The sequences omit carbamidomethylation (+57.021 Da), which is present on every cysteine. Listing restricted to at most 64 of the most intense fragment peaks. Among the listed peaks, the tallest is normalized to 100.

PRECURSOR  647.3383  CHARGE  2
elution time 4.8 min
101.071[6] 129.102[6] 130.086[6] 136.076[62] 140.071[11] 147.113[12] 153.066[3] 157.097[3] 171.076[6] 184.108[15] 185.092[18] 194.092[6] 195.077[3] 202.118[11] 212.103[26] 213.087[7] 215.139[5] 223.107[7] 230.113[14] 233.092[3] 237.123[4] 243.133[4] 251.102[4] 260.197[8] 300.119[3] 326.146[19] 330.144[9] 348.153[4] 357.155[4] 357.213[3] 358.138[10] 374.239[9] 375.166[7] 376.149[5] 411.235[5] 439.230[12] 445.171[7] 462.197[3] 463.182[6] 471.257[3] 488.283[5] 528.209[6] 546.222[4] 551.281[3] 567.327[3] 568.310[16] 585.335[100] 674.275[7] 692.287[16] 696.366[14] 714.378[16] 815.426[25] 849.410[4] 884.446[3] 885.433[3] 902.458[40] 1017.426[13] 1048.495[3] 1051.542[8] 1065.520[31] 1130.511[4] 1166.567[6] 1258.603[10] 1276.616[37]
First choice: IEAENKYDAIK
Conf.: 50%
Other contenders: anything else (50%)
Precursor neutral mass: 1292.662 Da
Annotation:
  147.11 y1 +K
  260.20 y2 +I
  1051.54 y9
  243.13 b2 +IE
  129.10 y1-H2O
  130.09 y1-NH3
  215.14 a2
  136.08 immonium Y

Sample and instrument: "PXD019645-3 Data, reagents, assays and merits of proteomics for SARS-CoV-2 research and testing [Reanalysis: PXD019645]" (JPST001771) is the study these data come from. The study provides deep proteomes of cell line models used in SARS-CoV-2 research (Calu-3, Caco-2, ACE2-transfected A549, Vero E6) and follows proteome changes upon SARS-CoV-2 infection of Vero E6 cells. It also builds spectral libraries for DIA and PRM assays of viral proteins. Sample conditions: material: cells. The sample was digested using trypsin. Instrument: Orbitrap Fusion Lumos.